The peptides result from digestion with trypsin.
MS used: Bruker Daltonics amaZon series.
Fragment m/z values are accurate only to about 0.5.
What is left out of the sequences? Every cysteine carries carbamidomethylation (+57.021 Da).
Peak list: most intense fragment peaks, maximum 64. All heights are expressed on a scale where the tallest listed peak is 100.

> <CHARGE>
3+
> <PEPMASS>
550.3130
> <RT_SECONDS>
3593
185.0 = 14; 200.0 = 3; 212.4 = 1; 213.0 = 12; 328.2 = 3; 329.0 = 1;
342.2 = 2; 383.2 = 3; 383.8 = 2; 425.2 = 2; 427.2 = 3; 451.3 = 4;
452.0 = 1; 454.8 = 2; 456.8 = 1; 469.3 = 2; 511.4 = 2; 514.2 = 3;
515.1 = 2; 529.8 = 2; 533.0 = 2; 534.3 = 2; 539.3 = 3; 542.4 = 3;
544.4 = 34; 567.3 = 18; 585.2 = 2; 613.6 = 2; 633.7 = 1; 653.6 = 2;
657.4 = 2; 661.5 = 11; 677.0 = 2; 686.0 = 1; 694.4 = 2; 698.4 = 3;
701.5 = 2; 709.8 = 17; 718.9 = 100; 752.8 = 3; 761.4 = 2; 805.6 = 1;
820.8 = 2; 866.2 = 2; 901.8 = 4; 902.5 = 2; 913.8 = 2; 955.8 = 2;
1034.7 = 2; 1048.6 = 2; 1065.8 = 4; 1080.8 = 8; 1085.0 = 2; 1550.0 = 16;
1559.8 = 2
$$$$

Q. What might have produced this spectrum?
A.
1. VLDGEAIVSAPKPPKK: 0.99

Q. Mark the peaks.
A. a2+ (185.0), b2+ (213.0), b3+ (328.2), y7++ (383.2), y8++ (427.2), y4-H2O+ (451.3), b5+ (514.2), y10++ (533.0), precursor-H2O+++ (544.4), b6-H2O+ (567.3), y13++ (661.5), b7+ (698.4), y14-H2O++ (709.8), y14++ (718.9), b11-H2O+ (1034.7), y15+ (1550.0)

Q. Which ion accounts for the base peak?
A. m/z 718.9 represents y14++, namely the last 14 residues (DGEAIVSAPKPPKK), charge 2+.